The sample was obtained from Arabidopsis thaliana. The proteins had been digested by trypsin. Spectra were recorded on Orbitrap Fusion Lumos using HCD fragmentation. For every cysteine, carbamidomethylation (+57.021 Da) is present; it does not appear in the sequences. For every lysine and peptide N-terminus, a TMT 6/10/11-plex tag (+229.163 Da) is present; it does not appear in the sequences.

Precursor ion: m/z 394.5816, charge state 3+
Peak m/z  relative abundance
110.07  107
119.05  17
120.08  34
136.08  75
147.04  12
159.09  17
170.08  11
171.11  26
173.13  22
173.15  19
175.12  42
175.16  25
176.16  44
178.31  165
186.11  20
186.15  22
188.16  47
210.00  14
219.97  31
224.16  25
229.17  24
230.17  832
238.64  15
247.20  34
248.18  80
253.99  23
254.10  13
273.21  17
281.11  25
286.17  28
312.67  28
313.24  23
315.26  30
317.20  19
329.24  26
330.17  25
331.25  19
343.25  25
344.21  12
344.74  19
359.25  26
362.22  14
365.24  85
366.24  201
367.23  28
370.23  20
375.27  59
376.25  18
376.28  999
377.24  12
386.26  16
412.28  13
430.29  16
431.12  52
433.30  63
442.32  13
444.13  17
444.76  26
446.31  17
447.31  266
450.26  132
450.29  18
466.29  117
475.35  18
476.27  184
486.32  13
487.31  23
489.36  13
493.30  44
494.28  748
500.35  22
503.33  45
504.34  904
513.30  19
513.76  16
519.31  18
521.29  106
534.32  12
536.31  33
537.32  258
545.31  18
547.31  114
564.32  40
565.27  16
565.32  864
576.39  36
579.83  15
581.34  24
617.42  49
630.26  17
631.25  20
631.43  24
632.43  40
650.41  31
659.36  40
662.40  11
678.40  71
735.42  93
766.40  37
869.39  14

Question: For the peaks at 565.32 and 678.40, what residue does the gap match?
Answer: The step is 113.08; leucine or isoleucine (L/I) has residue mass 113.08 and matches it.

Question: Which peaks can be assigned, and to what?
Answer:
| m/z | ion |
|---|---|
| 376.28 | y_1 |
| 504.34 | y_3 |
| 565.32 | b_3 |
| 230.17 | intact tag |
| 494.28 | b_2 |
| 447.31 | y_2 |
| 537.32 | a_3 |
| 476.27 | b_2-H2O |
| 466.29 | a_2 |
| 547.31 | b_3-H2O |
| 735.42 | b_5 |
| 365.24 | a_1 |
| 136.08 | immonium Y |
| 678.40 | b_4 |
| 617.42 | y_4 |
| 650.41 | a_4 |
| 286.17 | internal TAL |
| 171.11 | internal LG |
| 359.25 | y_1-NH3 |
| 224.16 | y_2²⁺ |
| 487.31 | y_3-NH3 |
| 430.29 | y_2-NH3 |
| 486.32 | y_3-H2O |

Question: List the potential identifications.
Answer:
  YTALGAK (prob. 0.95)